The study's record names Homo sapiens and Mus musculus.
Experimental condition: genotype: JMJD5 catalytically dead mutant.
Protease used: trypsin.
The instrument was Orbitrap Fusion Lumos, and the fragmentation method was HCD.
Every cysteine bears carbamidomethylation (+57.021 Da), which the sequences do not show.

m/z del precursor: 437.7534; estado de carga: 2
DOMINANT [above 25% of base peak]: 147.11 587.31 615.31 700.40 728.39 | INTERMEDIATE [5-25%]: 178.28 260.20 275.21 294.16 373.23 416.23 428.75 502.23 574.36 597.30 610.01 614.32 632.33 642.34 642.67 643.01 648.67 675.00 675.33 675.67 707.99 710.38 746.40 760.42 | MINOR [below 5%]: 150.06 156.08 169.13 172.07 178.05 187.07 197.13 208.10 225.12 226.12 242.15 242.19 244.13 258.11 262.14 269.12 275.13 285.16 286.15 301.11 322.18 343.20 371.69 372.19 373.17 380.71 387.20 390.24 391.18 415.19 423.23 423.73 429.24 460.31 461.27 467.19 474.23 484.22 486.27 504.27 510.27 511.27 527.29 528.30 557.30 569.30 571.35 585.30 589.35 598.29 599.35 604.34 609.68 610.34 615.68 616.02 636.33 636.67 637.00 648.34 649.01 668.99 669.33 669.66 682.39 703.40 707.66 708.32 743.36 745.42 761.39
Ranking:
1) ERESILK [95%]
Elemental formula: C37H67N11O13
Calculated monoisotopic mass: 873.4920 Da
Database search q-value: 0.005
Measured neutral mass: 873.492 Da
Peak annotations: {"y1": 147.11, "y2-H2O": 242.19, "y2": 260.20, "b2-NH3": 269.12, "b2": 286.15, "y6^2": 373.23, "a3": 387.20, "b3": 415.19, "parent-H2O^2": 428.75, "parent-NH3^2": 429.24, "y4": 460.31, "a4": 474.23, "b4-H2O": 484.22, "internal RESI": 486.27, "b4": 502.23, "a5": 587.31, "y5": 589.35, "b5-H2O": 597.30, "b5-NH3": 598.29, "b5": 615.31, "a6": 700.40, "b6-H2O": 710.38, "b6": 728.39}